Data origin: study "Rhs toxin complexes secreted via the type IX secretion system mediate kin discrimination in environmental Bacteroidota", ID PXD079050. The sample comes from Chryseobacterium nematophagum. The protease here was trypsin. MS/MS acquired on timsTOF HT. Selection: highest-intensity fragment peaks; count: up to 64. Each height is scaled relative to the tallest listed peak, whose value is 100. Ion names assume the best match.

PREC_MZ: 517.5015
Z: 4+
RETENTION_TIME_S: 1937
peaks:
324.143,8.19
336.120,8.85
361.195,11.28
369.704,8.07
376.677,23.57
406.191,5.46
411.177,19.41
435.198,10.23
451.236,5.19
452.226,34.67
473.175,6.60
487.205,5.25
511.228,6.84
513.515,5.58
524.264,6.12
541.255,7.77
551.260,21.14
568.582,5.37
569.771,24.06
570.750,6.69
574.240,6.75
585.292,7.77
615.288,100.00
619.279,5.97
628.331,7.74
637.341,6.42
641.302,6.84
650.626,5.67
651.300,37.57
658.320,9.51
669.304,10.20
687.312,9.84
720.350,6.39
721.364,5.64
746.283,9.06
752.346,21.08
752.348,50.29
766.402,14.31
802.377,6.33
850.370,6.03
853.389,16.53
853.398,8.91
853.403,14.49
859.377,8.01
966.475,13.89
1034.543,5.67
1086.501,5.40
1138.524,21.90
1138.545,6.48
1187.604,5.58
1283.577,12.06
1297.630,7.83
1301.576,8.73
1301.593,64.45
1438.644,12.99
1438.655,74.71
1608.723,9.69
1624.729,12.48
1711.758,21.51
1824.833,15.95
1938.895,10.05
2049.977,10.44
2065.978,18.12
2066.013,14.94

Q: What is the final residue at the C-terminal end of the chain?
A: It is arginine (R).

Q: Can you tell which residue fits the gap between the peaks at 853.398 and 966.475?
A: The gap equals 113.077 and corresponds to leucine or isoleucine (L/I), which has a residue mass of 113.084.

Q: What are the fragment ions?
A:
452.226	y3
615.288	y4
752.348	y5
376.677	y5^2
853.398	y6
966.475	y7
541.255	y8^2
1138.524	y9
569.771	y9^2
1301.593	y10
651.300	y10^2
1438.655	y11
1624.729	y12
1711.758	y13
1824.833	y14
1938.895	y15
766.402	b6
551.260	b9^2
658.320	b11^2
435.198	y3-17
1283.577	y10-18
1297.630	b11-18
336.120	int YGD
411.177	int SWH
473.175	int HYGD
524.264	int ISWH
574.240	int SWHY

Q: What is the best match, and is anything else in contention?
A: {"KNISWHYGDLTHYYNR": "almost certain, 99%"}

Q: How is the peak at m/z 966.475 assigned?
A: The peak at m/z 966.475 belongs to y7, i.e. the last 7 residues (LTHYYNR), charge 1+.

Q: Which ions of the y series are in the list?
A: y3, y4, y5, y6, y7, y8, y9, y10, y11, y12, y13, y14 and y15.